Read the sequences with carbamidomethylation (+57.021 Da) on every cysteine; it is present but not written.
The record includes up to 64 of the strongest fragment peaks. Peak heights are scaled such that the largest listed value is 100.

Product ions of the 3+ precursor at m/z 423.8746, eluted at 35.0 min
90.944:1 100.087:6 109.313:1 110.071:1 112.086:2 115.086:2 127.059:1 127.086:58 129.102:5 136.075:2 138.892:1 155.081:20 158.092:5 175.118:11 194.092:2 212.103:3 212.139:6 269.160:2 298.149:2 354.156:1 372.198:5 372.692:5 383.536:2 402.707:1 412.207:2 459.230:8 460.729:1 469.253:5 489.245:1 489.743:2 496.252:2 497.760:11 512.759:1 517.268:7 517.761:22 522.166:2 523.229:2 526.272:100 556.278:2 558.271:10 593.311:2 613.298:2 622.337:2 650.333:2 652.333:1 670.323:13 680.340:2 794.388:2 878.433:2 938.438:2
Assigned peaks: 175.118 y1+ +R; 523.229 y5+; 558.271 y12++; 155.081 b2+ +GP; 212.103 b3+ +G; 593.311 b7+; 650.333 b8+ +G; 158.092 y1-NH3+; 372.198 y4-CH4SO+; 459.230 y5-CH4SO+; 556.278 y6-CH4SO+; 670.323 y8-CH4SO+; 526.272 y12-CH4SO++; 194.092 b3-H2O+; 127.086 a2+; 622.337 a8+; 112.086 immonium R-NH3
ID: GPGGPR[Methyl]GGPSGGM[Oxidation]R
Probability: 0.35

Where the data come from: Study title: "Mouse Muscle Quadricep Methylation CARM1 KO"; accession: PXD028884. Taxon: Mus musculus. The sample: material: quadriceps muscle; genotype: CARM1 muscle knockout; extract: monomethyl arginine immunoaffinity enrichment. The proteins had been digested by trypsin. Run on Q Exactive HF, fragmented with HCD.